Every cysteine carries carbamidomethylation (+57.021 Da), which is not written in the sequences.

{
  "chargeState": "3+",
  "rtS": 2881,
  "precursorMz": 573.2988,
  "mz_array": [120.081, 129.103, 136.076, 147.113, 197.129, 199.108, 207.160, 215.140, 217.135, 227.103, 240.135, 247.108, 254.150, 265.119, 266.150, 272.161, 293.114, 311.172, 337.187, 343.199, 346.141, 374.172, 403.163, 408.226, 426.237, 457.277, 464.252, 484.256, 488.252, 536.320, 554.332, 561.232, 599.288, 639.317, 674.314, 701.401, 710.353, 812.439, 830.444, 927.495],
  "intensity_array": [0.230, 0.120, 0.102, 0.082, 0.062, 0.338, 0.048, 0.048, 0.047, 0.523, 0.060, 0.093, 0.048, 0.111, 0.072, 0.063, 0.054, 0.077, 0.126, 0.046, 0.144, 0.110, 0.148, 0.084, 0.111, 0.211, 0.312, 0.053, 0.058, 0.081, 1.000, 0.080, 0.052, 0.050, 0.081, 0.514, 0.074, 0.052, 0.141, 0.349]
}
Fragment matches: 147.113 y1 +K, 457.277 y5, 554.332 y6 +P, 701.401 y7 +F, 830.444 y8 +E, 927.495 y9 +P, 464.252 y9 2+, 293.114 b2 +EY, 129.103 y1-H2O, 272.161 y3-NH3, 343.199 y4-NH3, 812.439 y8-H2O, 346.141 b3-H2O, 403.163 b4-H2O, 674.314 b7-H2O, 265.119 a2, 197.129 VP internal, 199.108 PE-CO internal, 215.140 IT internal, 227.103 PE internal, 240.135 PAA internal, 254.150 GVP internal, 266.150 PPA internal, 311.172 PAAA internal, 337.187 PPAA internal, 374.172 PEF internal, 408.226 PPAAA internal, 639.317 PEFPPA internal, 120.081 immonium F, 136.076 immonium Y
Possible sequences: {"EYAGITGVPEFPPAAAK": 0.90}
Calculated monoisotopic mass: 1716.8723 Da | Error: +1.3 ppm | Explained intensity: 88% | Protein: Aspartate aminotransferase (FUG_LOCUS296850, A0A4U9FAG3) | Position in protein: 89-105 | Neutral mass: 1716.875 Da | Order not shown by the fragments: E1-Y2, A3-V8, P13-A16

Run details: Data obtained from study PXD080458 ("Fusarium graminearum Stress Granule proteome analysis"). Species: Fusarium graminearum. Sample conditions: extract: stress granule-enriched fraction. Cleavage enzyme: trypsin. Note that the instrument was Q Exactive.